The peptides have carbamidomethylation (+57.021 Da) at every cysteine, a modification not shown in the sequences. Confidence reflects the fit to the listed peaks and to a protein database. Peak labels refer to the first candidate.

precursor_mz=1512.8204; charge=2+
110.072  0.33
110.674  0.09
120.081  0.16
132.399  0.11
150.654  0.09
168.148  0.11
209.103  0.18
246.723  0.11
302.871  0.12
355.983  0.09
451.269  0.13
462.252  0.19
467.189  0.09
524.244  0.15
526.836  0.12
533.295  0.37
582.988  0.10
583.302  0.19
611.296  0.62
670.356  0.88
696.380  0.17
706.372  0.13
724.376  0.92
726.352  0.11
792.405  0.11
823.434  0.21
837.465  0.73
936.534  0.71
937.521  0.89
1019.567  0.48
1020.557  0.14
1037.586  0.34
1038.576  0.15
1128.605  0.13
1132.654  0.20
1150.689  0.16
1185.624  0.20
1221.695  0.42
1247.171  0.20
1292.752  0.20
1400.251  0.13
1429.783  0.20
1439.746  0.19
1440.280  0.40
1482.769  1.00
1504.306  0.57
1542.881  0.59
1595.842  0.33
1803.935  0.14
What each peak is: 110.072 imm. H, 120.081 imm. F, 209.103 internal AH, 451.269 b4, 462.252 y4, 533.295 y5, 583.302 a5, 611.296 b5, 670.356 y6, 706.372 b6-H2O, 724.376 b6, 823.434 y8-NH3, 837.465 b7, 936.534 b8, 937.521 y9, 1019.567 b9-H2O, 1020.557 y10-H2O, 1037.586 b9, 1038.576 y10, 1128.605 b21^2+, 1132.654 b10-H2O, 1185.624 y11, 1221.695 b11, 1292.752 b12, 1429.783 b13, 1439.746 b27^2+, 1482.769 y14, 1504.306 prec-NH3^2+, 1542.881 b14, 1595.842 y15, 1803.935 y17
Best hit: LLSHCLLVTLAAHLPAEFTPAVHASLDK
Confidence: secure
Modified residues: only the fixed ones
Calculated monoisotopic mass: 3023.6266 Da
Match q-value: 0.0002
Protein match: Hemoglobin subunit alpha (HBA1, P69905)
Organism: Homo sapiens
Stretches of unproven order: L1-H4, L10-A11, P15-E17, P20-A21, S25-D27

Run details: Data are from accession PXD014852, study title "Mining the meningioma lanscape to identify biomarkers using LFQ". Biological source: Homo sapiens. Snap-frozen tissue washed in PBS, lysed in 8 M urea with sonication, trypsin digested, C18 cleanup; 1 µg peptides on nano-LC Q Exactive, 240 min gradient, label-free DDA. Sample conditions: material: brain tumor tissue; clinical group: meningioma. Protein digestion was performed with trypsin. The mass spectrometer used was Q Exactive, with HCD as the fragmentation method.